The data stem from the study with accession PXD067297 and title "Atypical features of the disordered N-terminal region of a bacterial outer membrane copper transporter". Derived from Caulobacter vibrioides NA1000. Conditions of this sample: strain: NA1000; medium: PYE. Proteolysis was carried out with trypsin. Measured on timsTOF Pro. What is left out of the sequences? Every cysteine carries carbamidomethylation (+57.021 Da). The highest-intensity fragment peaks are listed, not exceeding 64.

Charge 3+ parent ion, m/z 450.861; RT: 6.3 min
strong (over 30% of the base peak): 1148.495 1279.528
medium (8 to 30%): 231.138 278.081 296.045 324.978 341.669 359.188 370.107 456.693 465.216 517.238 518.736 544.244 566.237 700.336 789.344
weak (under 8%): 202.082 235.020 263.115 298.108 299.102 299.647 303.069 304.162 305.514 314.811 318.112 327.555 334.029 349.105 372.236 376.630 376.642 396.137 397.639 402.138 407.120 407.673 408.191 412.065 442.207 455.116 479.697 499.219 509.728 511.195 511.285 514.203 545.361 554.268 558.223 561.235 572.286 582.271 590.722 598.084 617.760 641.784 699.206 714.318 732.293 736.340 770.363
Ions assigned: 304.162 = y2, 359.188 = y5++, 517.238 = y8++, 1148.495 = y9, 1279.528 = y10, 318.112 = b3, 700.336 = y5-NH3, 408.191 = y6-NH3++, 566.237 = y9-NH3++, 202.082 = internal SN
Peptide call: AMDSNDQERER
Est. probability: 99%
PTMs: none
Theoretical neutral mass: 1349.5630 Da
Bonds covered: 5 of 10
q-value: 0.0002
Protein's organism: Caulobacter vibrioides
Observed mass: 1349.561 Da